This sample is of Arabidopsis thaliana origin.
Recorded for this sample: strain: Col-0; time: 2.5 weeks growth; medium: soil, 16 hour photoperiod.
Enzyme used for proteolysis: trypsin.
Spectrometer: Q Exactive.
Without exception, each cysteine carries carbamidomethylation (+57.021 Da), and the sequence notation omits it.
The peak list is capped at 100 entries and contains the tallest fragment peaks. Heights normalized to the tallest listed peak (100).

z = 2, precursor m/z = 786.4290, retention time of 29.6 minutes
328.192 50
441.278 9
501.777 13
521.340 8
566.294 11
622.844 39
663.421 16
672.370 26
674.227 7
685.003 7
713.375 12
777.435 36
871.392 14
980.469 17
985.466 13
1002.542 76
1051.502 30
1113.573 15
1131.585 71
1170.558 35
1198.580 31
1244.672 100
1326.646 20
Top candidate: DLVIESHDAAFKVK (prob. 99%)
Chemical formula: C71H114N18O22
Theoretical neutral mass: 1570.8355 Da
Error: +5.0 ppm
Cleavages seen: 10 of 13
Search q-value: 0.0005
Measured neutral mass: 1570.843 Da
Order taken from the database: D1-L2, S6-D8
Fragment matches:
1244.67 y11
1002.54 y9
1131.59 y10
328.19 b3
622.84 y11²⁺
1198.58 b11
1051.50 b10
672.37 y12²⁺
1326.65 b12
980.47 b9
663.42 y6
1113.57 y10-H2O
501.78 y9²⁺
713.38 b13²⁺
566.29 y10²⁺
441.28 b4
521.34 y4